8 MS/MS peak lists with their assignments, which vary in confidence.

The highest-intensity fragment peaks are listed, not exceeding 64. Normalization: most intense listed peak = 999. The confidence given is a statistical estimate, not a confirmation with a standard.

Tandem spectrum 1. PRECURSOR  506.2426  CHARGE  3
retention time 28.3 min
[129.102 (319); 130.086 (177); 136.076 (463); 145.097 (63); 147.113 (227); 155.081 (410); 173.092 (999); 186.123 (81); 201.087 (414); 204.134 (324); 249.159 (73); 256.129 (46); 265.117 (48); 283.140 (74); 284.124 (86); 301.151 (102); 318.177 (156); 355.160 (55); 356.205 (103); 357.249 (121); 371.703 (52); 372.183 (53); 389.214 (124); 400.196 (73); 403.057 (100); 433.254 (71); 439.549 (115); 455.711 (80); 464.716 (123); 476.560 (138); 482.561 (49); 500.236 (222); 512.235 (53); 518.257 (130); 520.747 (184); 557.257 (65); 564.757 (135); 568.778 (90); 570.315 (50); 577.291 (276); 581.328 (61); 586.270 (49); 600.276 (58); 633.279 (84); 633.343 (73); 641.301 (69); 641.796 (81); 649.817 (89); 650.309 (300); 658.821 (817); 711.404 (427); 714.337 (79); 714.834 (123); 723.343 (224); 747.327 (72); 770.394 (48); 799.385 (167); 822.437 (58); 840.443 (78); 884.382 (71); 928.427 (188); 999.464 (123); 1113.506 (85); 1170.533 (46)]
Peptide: AEYIRHNDEANGK, probability 99%
Organism: Trichoplusia ni
Neutral mass: 1515.706 Da
Order not fixed by the main ion series: none
Fragment assignments:
147.113	y1 +K
204.134	y2 +G
318.177	y3 +N
389.214	y4 +A
518.257	y5 +E
633.279	y6 +D
747.327	y7 +N
884.382	y8 +H
520.747	y9 2+ +R
577.291	y10 2+ +I
658.821	y11 2+ +Y
439.549	y11 3+
723.343	y12 2+ +E
482.561	y12 3+
201.087	b2 +AE
770.394	b6
999.464	b8 +ND
500.236	b8 2+
564.757	b9 2+ +E
600.276	b10 2+ +A
129.102	y1-H2O
130.086	y1-NH3
186.123	y2-H2O
301.151	y3-NH3
372.183	y4-NH3
512.235	y9-NH3 2+
568.778	y10-NH3 2+
649.817	y11-H2O 2+
650.309	y11-NH3 2+
714.337	y12-H2O 2+
714.834	y12-NH3 2+
173.092	a2
433.254	int. YIR
570.315	int. YIRH
136.076	Y immonium

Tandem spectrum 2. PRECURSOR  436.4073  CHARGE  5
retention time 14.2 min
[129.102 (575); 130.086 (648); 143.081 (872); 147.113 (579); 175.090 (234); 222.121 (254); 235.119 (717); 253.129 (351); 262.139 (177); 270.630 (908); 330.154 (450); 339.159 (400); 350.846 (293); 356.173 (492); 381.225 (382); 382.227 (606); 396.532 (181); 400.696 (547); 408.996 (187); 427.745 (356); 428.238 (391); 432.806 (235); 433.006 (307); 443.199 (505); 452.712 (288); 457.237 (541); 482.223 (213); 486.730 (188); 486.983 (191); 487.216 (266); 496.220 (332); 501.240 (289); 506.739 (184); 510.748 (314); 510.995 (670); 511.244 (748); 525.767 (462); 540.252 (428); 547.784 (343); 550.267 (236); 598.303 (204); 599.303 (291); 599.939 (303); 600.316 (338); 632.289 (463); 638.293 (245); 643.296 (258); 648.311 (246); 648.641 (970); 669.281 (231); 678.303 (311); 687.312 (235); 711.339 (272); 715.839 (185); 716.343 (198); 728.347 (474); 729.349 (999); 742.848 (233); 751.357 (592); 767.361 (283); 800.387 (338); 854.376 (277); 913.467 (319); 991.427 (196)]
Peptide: HPGGRGN[Deamidated]AGGEHHHRINMDK, probability 80%
Neutral mass: 2177.000 Da
Fragment assignments:
147.113	y1 +K
262.139	y2 +D
913.467	y7
457.237	y7 2+
525.767	y8 2+ +H
350.846	y8 3+
396.532	y9 3+ +H
715.839	y12 2+ +GGE
751.357	y13 2+ +A
501.240	y13 3+
648.641	y18 3+
408.996	y19 5+ +P
235.119	b2 +HP
339.159	b7 2+
991.427	b11
496.220	b11 2+
129.102	y1-H2O
130.086	y1-NH3
742.848	y13-NH3 2+
330.154	b7-H2O 2+
487.216	b11-H2O 2+
432.806	precursor-H2O 5+
433.006	precursor-NH3 5+
540.252	int. PGGRGN[Deamidated]
716.343	y12 2+ iso1

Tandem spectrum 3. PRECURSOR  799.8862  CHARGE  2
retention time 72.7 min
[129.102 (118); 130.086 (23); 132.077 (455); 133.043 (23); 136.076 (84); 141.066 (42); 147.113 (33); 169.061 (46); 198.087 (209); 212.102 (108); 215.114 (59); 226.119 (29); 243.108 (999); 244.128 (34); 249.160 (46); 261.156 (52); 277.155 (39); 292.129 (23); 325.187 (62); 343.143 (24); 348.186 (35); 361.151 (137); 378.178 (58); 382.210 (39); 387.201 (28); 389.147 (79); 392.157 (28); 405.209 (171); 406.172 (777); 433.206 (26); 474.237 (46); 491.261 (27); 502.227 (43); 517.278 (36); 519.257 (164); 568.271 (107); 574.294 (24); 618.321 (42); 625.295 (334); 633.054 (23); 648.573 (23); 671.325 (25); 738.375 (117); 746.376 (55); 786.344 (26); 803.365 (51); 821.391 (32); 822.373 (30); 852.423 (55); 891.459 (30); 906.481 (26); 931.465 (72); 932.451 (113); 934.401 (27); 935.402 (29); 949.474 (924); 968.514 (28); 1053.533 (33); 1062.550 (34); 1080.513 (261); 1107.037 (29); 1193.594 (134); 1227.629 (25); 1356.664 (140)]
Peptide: [Carbamidomethyl]-GQYLMPNIGYGSNK, probability 70%
Neutral mass: 1597.758 Da
Fragment assignments:
147.113	y1 +K
261.156	y2 +N
348.186	y3 +S
405.209	y4 +G
568.271	y5 +Y
625.295	y6 +G
738.375	y7 +I
852.423	y8 +N
949.474	y9 +P
1080.513	y10 +M
1193.594	y11 +L
1356.664	y12 +Y
243.108	b2 +[Carbamidomethyl]-GQ
406.172	b3 +Y
519.257	b4 +L
129.102	y1-H2O
130.086	y1-NH3
244.128	y2-NH3
387.201	y4-H2O
931.465	y9-H2O
932.451	y9-NH3
389.147	b3-NH3
502.227	b4-NH3
215.114	a2
378.178	a3
491.261	a4
212.102	int. PN
249.160	int. YL-CO
277.155	int. YL
292.129	int. QY
325.187	int. PNI
343.143	int. MPN
382.210	int. PNIG
136.076	Y immonium

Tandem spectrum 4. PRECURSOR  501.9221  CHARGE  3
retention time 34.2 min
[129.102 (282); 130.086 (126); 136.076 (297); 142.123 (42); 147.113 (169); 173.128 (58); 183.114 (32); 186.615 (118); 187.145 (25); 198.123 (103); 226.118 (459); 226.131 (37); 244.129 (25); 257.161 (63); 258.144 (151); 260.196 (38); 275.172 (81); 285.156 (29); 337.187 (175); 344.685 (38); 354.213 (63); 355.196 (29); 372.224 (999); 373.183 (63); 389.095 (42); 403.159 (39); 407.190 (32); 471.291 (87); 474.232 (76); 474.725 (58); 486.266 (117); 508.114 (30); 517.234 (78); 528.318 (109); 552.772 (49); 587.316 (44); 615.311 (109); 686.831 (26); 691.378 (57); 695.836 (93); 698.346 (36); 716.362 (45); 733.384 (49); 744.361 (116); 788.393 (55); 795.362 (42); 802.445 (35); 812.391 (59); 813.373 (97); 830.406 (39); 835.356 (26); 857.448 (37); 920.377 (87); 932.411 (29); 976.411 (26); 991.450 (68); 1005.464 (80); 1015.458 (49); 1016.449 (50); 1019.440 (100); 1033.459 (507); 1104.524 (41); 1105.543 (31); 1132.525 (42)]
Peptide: LTRDETN[Ammonia-loss]YGVPQK, probability 40%
Neutral mass: 1502.744 Da
Fragment assignments:
147.113	y1 +K
275.172	y2 +Q
372.224	y3 +P
186.615	y3 2+
471.291	y4 +V
528.318	y5 +G
691.378	y6 +Y
788.393	y7 +N[Ammonia-loss]
695.836	y12 2+
486.266	b4
615.311	b5 +E
716.362	b6 +T
813.373	b7 +N[Ammonia-loss]
407.190	b7 2+
1033.459	b9 +YG
517.234	b9 2+
1132.525	b10 +V
129.102	y1-H2O
130.086	y1-NH3
257.161	y2-H2O
258.144	y2-NH3
355.196	y3-NH3
686.831	y12-H2O 2+
354.213	b3-NH3
698.346	b6-H2O
795.362	b7-H2O
1015.458	b9-H2O
187.145	a2
587.316	a5
1005.464	a9
198.123	int. PQ-CO
226.118	int. PQ
373.183	int. TRD
136.076	Y immonium

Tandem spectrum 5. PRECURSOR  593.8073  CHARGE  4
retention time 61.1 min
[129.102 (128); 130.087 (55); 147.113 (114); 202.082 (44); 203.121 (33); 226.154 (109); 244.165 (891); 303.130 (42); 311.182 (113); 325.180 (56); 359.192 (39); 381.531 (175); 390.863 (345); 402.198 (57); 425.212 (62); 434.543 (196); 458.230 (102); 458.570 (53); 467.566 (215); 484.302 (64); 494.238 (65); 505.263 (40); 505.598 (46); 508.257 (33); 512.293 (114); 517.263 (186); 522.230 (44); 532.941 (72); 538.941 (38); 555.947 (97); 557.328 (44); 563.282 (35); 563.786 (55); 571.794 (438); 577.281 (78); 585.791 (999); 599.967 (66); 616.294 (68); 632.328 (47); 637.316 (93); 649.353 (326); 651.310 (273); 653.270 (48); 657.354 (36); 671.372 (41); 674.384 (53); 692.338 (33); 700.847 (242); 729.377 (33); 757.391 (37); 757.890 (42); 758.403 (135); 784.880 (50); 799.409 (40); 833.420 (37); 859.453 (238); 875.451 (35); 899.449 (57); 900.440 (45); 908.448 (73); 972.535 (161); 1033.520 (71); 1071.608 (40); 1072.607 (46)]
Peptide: [Carbamyl]-RAQLHPETGHMVITSNVVDPK, probability 55%
Neutral mass: 2371.200 Da
Fragment assignments:
147.113	y1 +K
244.165	y2 +P
359.192	y3 +D
557.328	y5 +VV
671.372	y6 +N
758.403	y7 +S
859.453	y8 +T
972.535	y9 +I
1071.608	y10 +V
512.293	b4
649.353	b5 +H
325.180	b5 2+
875.451	b7 +PE
1033.520	b9 +TG
517.263	b9 2+
585.791	b10 2+ +H
390.863	b10 3+
651.310	b11 2+ +M
434.543	b11 3+
700.847	b12 2+ +V
467.566	b12 3+
757.391	b13 2+ +I
505.263	b13 3+
538.941	b14 3+ +T
908.448	b16 2+ +SN
129.102	y1-H2O
130.087	y1-NH3
226.154	y2-H2O
632.328	b5-NH3
729.377	b6-NH3
508.257	b9-H2O 2+
577.281	b10-NH3 2+
692.338	b12-NH3 2+
899.449	b16-H2O 2+
484.302	a4
202.082	int. SN
303.130	int. TSN
402.198	int. TSNV
522.230	int. PETGH
653.270	int. PETGHM
505.598	b13 3+ iso1
757.890	b13 2+ iso1
1072.607	y10 iso1

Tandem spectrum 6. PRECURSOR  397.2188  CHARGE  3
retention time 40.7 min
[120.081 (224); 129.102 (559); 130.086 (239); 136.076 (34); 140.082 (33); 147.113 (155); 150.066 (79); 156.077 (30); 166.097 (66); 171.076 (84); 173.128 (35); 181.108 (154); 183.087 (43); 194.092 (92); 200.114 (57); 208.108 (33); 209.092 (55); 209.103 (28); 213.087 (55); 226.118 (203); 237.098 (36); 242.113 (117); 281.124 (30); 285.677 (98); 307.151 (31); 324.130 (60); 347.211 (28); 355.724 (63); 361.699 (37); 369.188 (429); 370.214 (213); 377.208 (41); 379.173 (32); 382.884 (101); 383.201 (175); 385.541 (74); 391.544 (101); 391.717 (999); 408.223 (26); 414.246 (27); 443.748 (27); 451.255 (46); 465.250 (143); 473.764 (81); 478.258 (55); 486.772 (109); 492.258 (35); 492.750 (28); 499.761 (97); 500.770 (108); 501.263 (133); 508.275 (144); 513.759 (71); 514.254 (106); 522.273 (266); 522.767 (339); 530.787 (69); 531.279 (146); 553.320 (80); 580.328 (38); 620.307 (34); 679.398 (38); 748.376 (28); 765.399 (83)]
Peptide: [Carbamyl]-RLTRPDFNK, probability 85%
Organism: Trichoplusia ni
Neutral mass: 1188.635 Da
Order not fixed by the main ion series: L2-T3, P5-D6
Fragment assignments:
147.113	y1 +K
408.223	y3 +FN
620.307	y5 +PD
200.114	b1 +[Carbamyl]-R
414.246	b3 +LT
285.677	b4 2+ +R
391.717	b6 2+ +PD
465.250	b7 2+ +F
522.273	b8 2+ +N
129.102	y1-H2O
130.086	y1-NH3
486.772	y8-H2O 2+
553.320	b4-NH3
765.399	b6-NH3
383.201	b6-NH3 2+
513.759	b8-NH3 2+
391.544	precursor-NH3 3+
369.188	int. RPD
120.081	F immonium

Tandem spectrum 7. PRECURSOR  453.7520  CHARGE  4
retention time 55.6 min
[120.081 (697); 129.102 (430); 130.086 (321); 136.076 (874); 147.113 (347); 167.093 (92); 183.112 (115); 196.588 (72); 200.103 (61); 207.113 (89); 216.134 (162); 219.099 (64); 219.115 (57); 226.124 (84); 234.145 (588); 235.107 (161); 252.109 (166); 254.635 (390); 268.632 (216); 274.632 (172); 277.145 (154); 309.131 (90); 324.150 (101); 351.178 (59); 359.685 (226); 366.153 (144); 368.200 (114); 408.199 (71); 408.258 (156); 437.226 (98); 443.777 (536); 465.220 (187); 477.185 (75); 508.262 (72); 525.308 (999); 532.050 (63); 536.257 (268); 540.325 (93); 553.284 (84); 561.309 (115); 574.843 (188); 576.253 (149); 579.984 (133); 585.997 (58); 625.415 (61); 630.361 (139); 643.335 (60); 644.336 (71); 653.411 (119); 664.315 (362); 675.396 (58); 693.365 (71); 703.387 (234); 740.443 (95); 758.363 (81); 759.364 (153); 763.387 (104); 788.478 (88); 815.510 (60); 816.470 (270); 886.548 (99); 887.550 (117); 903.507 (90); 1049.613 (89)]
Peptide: [Carbamidomethyl]-GGGHVAQVYAIRQAISK, probability 50%; else GGGH[Carbamidomethyl]VAQVYAIRQAISK, probability 20%
Neutral mass: 1810.979 Da
Fragment assignments (first sequence):
147.113	y1 +K
234.145	y2 +S
815.510	y7
408.258	y7 2+
886.548	y8 +A
443.777	y8 2+
1049.613	y9 +Y
525.308	y9 2+
574.843	y10 2+ +V
366.153	b4
465.220	b5 +V
536.257	b6 +A
268.632	b6 2+
664.315	b7 +Q
763.387	b8 +V
129.102	y1-H2O
130.086	y1-NH3
216.134	y2-H2O
630.361	y11-NH3 2+
324.150	b7-NH3 2+
437.226	a5
508.262	a6
200.103	int. AQ
207.113	int. YA-CO
235.107	int. YA
252.109	int. GGH
351.178	int. GGHV
136.076	Y immonium

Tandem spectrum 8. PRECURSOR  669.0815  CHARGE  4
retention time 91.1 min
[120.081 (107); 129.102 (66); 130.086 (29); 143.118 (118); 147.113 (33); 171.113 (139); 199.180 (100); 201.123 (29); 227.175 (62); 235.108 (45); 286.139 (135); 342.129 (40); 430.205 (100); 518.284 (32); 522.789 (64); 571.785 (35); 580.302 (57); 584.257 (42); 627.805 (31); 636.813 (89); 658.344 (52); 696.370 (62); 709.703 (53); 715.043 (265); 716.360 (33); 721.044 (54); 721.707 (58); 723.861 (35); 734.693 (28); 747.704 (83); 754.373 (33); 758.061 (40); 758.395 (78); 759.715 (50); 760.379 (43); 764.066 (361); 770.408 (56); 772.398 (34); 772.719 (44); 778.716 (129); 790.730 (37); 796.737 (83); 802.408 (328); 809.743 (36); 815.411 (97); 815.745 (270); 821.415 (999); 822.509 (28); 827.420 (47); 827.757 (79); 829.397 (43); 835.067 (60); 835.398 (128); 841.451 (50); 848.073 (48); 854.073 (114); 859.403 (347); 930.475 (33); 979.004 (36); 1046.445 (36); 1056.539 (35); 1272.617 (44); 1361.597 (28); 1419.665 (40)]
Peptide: LIGTRDNASQTDLSDILPEDLEEK via the M+1 peak, probability 90%
Organism: Trichoplusia ni
Neutral mass: 2672.297 Da (M+1 peak)
Order not fixed by the main ion series: G3-N7, S9-Q10, T11-D12, L13-L17, P18-D20, L21-E23
Fragment assignments:
147.113	y1 +K
518.284	y4 +LEE
859.403	y7 +PED
430.205	y7 2+
227.175	b2 +LI
770.408	b7
841.451	b8 +A
1056.539	b10 +SQ
1272.617	b12 +TD
636.813	b12 2+
129.102	y1-H2O
130.086	y1-NH3
627.805	b12-H2O 2+
199.180	a2

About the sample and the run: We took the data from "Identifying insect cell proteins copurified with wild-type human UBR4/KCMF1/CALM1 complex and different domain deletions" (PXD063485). The sample under study is from Trichoplusia ni. Sample details: strain: High Five cells; material: purified recombinant human UBR4/KCMF1/CALM1 complex with copurified insect proteins; extract: HisTrap affinity and size-exclusion purification. The protease here was trypsin. Precursors were fragmented using HCD; instrument: Orbitrap Exploris 480.